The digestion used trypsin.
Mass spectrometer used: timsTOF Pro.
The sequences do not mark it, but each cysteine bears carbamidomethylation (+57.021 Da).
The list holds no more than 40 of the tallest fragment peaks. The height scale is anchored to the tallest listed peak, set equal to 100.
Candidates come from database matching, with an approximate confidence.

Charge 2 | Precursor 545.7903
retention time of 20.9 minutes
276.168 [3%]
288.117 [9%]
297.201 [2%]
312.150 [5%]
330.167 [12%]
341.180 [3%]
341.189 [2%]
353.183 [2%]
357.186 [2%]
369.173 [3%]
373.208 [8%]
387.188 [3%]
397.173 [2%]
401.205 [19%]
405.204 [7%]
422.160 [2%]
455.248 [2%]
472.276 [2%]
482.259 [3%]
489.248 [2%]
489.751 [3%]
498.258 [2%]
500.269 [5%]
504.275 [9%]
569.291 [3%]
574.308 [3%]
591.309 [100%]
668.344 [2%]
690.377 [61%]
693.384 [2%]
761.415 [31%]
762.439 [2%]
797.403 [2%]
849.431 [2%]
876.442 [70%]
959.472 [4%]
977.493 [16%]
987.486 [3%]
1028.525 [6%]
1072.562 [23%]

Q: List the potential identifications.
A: LTDAVSVETR
Estimated confidence: 99%

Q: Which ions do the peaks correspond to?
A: 276.17 is y2, 288.12 is int(TDA), 312.15 is b3-H2O, 330.17 is b3, 373.21 is a4, 387.19 is int(TDAV), 401.21 is b4, 405.20 is y3, 472.28 is a5, 482.26 is b5-H2O, 489.25 is y9²⁺, 500.27 is b5, 504.28 is y4, 569.29 is b6-H2O, 591.31 is y5, 690.38 is y6, 761.42 is y7, 797.40 is b8-H2O, 876.44 is y8, 959.47 is y9-H2O, 977.49 is y9

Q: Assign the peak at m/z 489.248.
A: That's y9²⁺ at m/z 489.248, in other words the last 9 residues (TDAVSVETR), charge 2+.